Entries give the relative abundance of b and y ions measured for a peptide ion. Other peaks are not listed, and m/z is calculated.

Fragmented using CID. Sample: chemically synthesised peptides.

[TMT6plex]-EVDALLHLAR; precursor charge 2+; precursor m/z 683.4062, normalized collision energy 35
246.156(2) <y2>
359.240(19) <y3>
458.281(11) <b2>
496.299(8) <y4>
504.303(37) <y9²⁺>
560.832(15) <b8²⁺>
573.308(88) <b3>
596.350(12) <b9²⁺>
609.383(10) <y5>
644.345(13) <b4>
722.467(5) <y6>
757.429(23) <b5>
793.504(100) <y7>
870.513(42) <b6>
908.531(19) <y8>
1007.600(36) <y9>
1120.656(6) <b8>
1191.693(15) <b9>

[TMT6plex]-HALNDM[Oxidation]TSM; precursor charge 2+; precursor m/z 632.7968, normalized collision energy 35
237.090(1) <y2>
338.138(2) <y3>
367.229(4) <b1>
390.714(10) <b5²⁺>
438.266(4) <b2>
464.231(22) <b6²⁺>
485.173(6) <y4>
514.755(24) <b7²⁺>
551.350(12) <b3>
558.271(19) <b8²⁺>
600.200(100) <y5>
665.393(9) <b4>
714.243(4) <y6>
780.420(13) <b5>
827.327(3) <y7>
898.365(2) <y8>
927.456(9) <b6>
1028.503(2) <b7>

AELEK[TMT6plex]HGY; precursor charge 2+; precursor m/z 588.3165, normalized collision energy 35
182.081(4) <y1>
201.087(7) <b2>
239.103(6) <y2>
314.171(4) <b3>
367.213(12) <y4²⁺>
376.162(37) <y3>
400.739(3) <b5²⁺>
431.735(10) <y5²⁺>
443.214(6) <b4>
469.269(85) <b6²⁺>
488.277(100) <y6²⁺>
497.780(89) <b7²⁺>
552.798(12) <y7²⁺>
733.419(25) <y4>
800.472(50) <b5>
862.462(9) <y5>
937.530(5) <b6>
975.546(13) <y6>
994.552(2) <b7>

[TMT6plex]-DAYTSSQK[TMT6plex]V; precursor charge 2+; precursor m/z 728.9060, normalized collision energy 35
345.197(68) <b1>
345.721(7) <y4²⁺>
389.237(2) <y5²⁺>
416.234(46) <b2>
475.344(28) <y2>
556.811(4) <y8²⁺>
579.298(54) <b3>
603.403(13) <y3>
670.367(100) <b8²⁺>
680.345(40) <b4>
690.435(32) <y4>
767.377(17) <b5>
777.467(52) <y5>
854.409(11) <b6>
878.514(77) <y6>
982.468(21) <b7>
1041.578(48) <y7>
1112.615(77) <y8>

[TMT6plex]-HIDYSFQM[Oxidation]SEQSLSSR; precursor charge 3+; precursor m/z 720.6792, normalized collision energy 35
262.151(12) <y2>
298.174(3) <b3²⁺>
339.182(1) <y6²⁺>
349.183(37) <y3>
367.229(4) <b1>
379.705(7) <b4²⁺>
423.221(10) <b5²⁺>
447.220(2) <y8²⁺>
462.267(19) <y4>
480.313(8) <b2>
496.756(6) <b6²⁺>
520.737(7) <y9²⁺>
549.299(44) <y5>
560.785(70) <b7²⁺>
584.767(20) <y10²⁺>
595.340(16) <b3>
634.303(97) <b8²⁺>
658.301(22) <y11²⁺>
677.358(58) <y6>
701.817(19) <y12²⁺>
742.340(30) <b10²⁺>
758.403(19) <b4>
783.349(11) <y13²⁺>
806.400(100) <y7>
840.862(30) <y14²⁺>
845.435(32) <b5>
849.885(37) <b12²⁺>
893.432(66) <y8>
897.404(73) <y15²⁺>
906.427(27) <b13²⁺>
949.943(36) <b14²⁺>
992.504(29) <b6>
993.459(27) <b15²⁺>
1040.468(32) <y9>
1120.562(17) <b7>
1168.526(10) <y10>
1267.598(4) <b8>
1315.595(2) <y11>
1402.627(1) <y12>
1483.672(1) <b10>

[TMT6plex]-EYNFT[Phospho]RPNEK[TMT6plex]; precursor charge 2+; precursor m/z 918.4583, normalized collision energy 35
359.213(5) <b1>
376.276(12) <y1>
436.761(2) <y5²⁺>
505.318(1) <y2>
522.276(2) <b2>
560.755(3) <b6²⁺>
609.281(1) <b7²⁺>
619.361(2) <y3>
636.319(6) <b3>
657.824(3) <y8²⁺>
716.414(21) <y4>
730.824(100) <b9²⁺>
739.356(7) <y9²⁺>
783.387(4) <b4>
872.515(27) <y5>
1120.503(11) <b6>
1314.641(1) <y8>
1460.641(4) <b9>
1477.704(2) <y9>

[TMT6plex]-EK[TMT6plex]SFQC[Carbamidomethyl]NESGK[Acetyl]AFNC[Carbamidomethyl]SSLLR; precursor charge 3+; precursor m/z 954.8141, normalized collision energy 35
358.739(2) <b2²⁺>
359.213(4) <b1>
401.287(3) <y3>
402.255(5) <b3²⁺>
475.789(5) <b4²⁺>
488.319(5) <y4>
498.750(1) <y8²⁺>
534.269(2) <y9²⁺>
539.818(5) <b5²⁺>
575.351(7) <y5>
619.322(6) <y10²⁺>
647.832(3) <y11²⁺>
676.855(26) <b7²⁺>
691.348(3) <y12²⁺>
716.471(5) <b2>
735.382(13) <y6>
741.377(36) <b8²⁺>
755.870(6) <y13²⁺>
784.893(17) <b9²⁺>
803.503(8) <b3>
812.891(6) <y14²⁺>
813.403(15) <b10²⁺>
849.425(24) <y7>
892.906(12) <y15²⁺>
898.456(31) <b11²⁺>
933.975(100) <b12²⁺>
996.493(30) <y8>
1007.509(15) <b13²⁺>
1030.470(3) <y17²⁺>
1064.530(18) <b14²⁺>
1067.530(36) <y9>
1073.986(4) <y18²⁺>
1078.630(10) <b5>
1144.546(6) <b15²⁺>
1188.062(6) <b16²⁺>
1231.578(5) <b17²⁺>
1237.636(7) <y10>
1238.660(6) <b6>
1252.615(8) <y19²⁺>
1288.120(4) <b18²⁺>
1294.657(17) <y11>
1344.662(19) <b19²⁺>
1352.703(26) <b7>
1381.689(17) <y12>
1481.746(4) <b8>
1510.732(5) <y13>
1568.778(2) <b9>
1624.775(4) <y14>
1625.799(5) <b10>
1784.805(2) <y15>

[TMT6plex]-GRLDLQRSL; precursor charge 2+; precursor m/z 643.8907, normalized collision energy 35
287.192(2) <b1>
336.206(7) <b4²⁺>
375.235(2) <y3>
443.293(8) <b2>
456.777(3) <b6²⁺>
500.799(2) <y8²⁺>
503.294(10) <y4>
534.827(20) <b7²⁺>
556.377(10) <b3>
616.378(98) <y5>
671.404(100) <b4>
731.405(6) <y6>
784.488(3) <b5>
844.489(7) <y7>
912.546(5) <b6>

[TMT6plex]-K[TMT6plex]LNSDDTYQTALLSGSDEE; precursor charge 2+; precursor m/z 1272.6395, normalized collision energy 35
536.183(2) <y5>
587.428(10) <b1>
623.216(9) <y6>
700.512(5) <b2>
736.300(11) <y7>
762.409(28) <b9²⁺>
812.933(33) <b10²⁺>
814.555(8) <b3>
848.451(74) <b11²⁺>
849.384(10) <y8>
901.587(3) <b4>
904.993(100) <b12²⁺>
920.421(3) <y9>
961.535(46) <b13²⁺>
1005.051(24) <b14²⁺>
1016.614(36) <b5>
1021.468(3) <y10>
1033.562(4) <b15²⁺>
1077.078(9) <b16²⁺>
1131.641(51) <b6>
1134.592(55) <b17²⁺>
1149.527(4) <y11>
1199.113(32) <b18²⁺>
1232.689(13) <b7>
1312.590(1) <y12>
1395.752(21) <b8>
1413.638(2) <y13>
1523.811(25) <b9>
1624.858(10) <b10>
1695.895(22) <b11>
1808.979(26) <b12>
1922.063(17) <b13>

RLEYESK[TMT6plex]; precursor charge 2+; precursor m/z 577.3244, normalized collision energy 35
270.192(9) <b2>
281.653(4) <b4²⁺>
346.174(3) <b5²⁺>
376.276(38) <y1>
389.690(3) <b6²⁺>
399.235(58) <b3>
442.732(5) <y5²⁺>
463.308(100) <y2>
499.274(14) <y6²⁺>
562.298(57) <b4>
592.350(14) <y3>
691.341(48) <b5>
755.414(84) <y4>
778.373(8) <b6>
884.456(22) <y5>
997.540(100) <y6>